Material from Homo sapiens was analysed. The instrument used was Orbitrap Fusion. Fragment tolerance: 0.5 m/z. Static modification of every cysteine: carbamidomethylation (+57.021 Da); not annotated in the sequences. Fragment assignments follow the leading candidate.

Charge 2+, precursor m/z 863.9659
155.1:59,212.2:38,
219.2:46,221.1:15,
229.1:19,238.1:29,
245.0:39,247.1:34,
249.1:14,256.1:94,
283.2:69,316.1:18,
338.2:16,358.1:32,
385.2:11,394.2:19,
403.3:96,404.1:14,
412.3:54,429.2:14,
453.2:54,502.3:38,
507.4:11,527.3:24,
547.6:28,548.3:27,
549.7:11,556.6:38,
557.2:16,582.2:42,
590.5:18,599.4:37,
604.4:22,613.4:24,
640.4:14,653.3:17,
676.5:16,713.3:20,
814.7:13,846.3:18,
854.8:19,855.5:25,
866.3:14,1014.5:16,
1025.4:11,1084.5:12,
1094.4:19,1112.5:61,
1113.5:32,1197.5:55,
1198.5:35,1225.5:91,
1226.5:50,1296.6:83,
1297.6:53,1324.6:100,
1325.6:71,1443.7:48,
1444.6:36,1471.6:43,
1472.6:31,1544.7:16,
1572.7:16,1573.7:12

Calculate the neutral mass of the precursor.
1725.917 Da [(m/z − 1.00728) × 2].

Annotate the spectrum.
y1 +K(+8) 155.1; y2 +T 256.1; y3 +F 403.3; y4 +V 502.3; y9 1014.5; y12(2+) +GNR(+10) 676.5; y14(2+) +FE 814.7; b2 +VF 247.1; b6 713.3; b9 +PTN 1025.4; b10 +S 1112.5; b11 +I 1225.5; b11(2+) 613.4; b12 +V 1324.6; b13 +F 1471.6; b14 +T 1572.7; y2-18 238.1; y3-18 385.2; b2-18 229.1; b3-18 358.1; b10-18 1094.4; a2 219.2; a10 1084.5; precursor-18(2+) 854.8; y3 M+1 404.1; b10 M+1 1113.5; b11 M+1 1226.5; b12 M+1 1325.6; b13 M+1 1472.6; b14 M+1 1573.7

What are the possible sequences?
VFEGNR(+10)PTNSIVFTK(+8) 0.99

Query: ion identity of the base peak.
What appears at m/z 1324.6 is b12, namely the first 12 residues (VFEGNRPTNSIV), charge 1+.

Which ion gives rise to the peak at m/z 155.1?
The peak at m/z 155.1 comes from y1, that is, the last residue (K), charge 1+.

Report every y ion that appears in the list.
y1, y2, y3, y4, y9, y12 and y14.